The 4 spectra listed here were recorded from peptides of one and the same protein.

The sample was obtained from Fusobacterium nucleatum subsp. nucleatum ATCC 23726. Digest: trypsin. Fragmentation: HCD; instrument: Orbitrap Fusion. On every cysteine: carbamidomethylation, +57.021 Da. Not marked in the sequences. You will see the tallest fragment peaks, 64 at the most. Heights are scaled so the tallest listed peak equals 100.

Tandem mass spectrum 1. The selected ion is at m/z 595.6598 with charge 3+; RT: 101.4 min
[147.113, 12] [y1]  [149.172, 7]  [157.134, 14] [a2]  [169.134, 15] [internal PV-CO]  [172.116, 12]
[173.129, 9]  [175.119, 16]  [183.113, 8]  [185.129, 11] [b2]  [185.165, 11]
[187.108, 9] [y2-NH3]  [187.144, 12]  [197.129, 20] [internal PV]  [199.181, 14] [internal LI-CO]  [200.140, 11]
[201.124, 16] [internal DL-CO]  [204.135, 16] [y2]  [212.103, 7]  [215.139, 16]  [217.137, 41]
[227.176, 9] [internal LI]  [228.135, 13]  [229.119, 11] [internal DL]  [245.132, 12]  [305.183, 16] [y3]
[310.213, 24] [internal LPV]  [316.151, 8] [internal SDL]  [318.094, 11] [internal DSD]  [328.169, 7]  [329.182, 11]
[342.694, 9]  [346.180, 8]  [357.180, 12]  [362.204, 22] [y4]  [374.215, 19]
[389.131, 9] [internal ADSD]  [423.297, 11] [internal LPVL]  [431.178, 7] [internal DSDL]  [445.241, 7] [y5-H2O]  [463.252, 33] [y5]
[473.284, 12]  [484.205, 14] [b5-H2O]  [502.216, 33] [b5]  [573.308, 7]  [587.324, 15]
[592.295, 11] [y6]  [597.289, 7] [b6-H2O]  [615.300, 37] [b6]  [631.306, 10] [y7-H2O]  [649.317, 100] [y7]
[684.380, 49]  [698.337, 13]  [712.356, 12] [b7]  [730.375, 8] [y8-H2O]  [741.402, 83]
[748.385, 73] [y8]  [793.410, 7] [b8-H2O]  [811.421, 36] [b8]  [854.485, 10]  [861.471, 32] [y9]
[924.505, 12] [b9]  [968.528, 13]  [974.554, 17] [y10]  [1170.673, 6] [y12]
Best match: IADSDLPVLIVGETGTGK 99%
Another precursor seems to contribute: MITINLENIGPNVAQR, 3+, precursor 594.99. Ions: 175.119 is y1, 245.132 is b2, 346.180 is b3, 374.215 is y3, 473.284 is y4, 573.308 is b5, 587.324 is y5, 684.380 is y6, 741.402 is y7, 854.485 is y8, 968.528 is y9

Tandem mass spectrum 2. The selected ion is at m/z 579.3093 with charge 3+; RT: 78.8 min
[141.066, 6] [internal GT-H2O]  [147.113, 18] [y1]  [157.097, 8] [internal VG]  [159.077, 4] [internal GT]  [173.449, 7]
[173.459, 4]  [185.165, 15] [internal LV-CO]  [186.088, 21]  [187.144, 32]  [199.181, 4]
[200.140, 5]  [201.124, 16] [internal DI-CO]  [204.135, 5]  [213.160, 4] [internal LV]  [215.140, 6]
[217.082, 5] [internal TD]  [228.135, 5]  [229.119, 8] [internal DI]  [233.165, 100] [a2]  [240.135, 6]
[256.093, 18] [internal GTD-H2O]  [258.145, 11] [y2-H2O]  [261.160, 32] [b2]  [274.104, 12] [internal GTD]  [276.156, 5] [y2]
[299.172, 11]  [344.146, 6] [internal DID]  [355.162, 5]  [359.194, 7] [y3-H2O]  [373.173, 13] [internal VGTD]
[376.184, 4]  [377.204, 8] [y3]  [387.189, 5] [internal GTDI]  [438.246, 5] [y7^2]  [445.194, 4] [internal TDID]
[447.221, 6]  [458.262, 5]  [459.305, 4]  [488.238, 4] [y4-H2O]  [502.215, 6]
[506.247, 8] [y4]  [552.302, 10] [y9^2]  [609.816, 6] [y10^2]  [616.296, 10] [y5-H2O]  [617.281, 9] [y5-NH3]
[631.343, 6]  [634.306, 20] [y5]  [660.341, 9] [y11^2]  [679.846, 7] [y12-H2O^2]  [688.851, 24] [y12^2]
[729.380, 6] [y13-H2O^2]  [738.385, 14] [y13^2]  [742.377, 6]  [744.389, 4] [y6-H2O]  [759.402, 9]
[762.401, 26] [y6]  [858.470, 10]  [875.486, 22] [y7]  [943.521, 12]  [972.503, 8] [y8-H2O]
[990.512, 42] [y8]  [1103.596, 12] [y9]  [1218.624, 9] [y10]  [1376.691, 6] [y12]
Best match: FLVGTDIDLKQETEK 99%

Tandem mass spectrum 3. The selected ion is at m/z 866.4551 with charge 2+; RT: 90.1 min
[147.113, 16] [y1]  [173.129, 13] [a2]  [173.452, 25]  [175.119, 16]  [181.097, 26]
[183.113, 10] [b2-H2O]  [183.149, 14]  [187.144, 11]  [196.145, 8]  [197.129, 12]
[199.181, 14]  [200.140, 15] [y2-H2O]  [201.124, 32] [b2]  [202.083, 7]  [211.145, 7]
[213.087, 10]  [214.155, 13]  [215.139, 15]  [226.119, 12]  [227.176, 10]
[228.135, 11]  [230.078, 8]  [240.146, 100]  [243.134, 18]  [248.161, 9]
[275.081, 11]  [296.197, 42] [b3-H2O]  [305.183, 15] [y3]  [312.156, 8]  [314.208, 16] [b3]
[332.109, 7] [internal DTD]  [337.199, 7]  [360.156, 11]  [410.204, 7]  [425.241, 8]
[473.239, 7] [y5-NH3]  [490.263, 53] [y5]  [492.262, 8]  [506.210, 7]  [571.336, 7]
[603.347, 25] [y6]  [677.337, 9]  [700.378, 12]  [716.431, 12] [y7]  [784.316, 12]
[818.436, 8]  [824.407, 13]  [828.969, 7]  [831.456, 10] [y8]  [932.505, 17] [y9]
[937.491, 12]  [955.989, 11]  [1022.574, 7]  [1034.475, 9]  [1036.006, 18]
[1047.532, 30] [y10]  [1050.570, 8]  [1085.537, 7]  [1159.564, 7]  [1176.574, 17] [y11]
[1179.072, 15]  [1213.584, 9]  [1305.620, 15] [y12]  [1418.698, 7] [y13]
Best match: LSILEEDTDIIGQSAK 99%

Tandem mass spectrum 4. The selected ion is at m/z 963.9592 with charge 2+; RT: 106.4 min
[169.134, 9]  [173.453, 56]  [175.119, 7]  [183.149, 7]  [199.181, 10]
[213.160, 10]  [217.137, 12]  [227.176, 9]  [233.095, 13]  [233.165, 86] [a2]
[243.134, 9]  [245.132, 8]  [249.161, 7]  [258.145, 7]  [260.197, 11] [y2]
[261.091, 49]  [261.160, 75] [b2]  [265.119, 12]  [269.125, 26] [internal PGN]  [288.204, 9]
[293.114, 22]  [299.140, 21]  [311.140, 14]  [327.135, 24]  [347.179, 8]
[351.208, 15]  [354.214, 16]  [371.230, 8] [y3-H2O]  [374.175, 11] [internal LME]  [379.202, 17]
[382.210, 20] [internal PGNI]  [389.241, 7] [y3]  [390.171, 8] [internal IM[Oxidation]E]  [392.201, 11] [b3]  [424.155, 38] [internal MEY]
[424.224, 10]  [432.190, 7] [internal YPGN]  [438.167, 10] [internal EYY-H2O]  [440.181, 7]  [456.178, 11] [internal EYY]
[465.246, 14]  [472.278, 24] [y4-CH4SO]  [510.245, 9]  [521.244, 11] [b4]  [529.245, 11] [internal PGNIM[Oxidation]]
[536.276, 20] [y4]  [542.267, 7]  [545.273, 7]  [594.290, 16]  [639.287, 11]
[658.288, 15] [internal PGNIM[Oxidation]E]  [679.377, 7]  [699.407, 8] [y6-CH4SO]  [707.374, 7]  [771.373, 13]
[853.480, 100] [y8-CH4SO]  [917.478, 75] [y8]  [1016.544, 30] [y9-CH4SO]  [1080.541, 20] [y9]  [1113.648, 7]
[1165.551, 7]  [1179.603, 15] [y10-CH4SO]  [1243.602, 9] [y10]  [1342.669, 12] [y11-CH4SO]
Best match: FLMEYYYPGNIM[Oxidation]ELK 99%

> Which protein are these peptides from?
Sigma-54 interaction domain protein (atoC, D5RBS7).

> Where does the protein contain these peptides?
LSILEEDTDIIGQSAK (133-148), IADSDLPVLIVGETGTGK (159-176), FLVGTDIDLKQETEK (278-292), FLMEYYYPGNIMELK (349-363).

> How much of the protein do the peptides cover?
Together they cover 64 out of 461 residues (14%).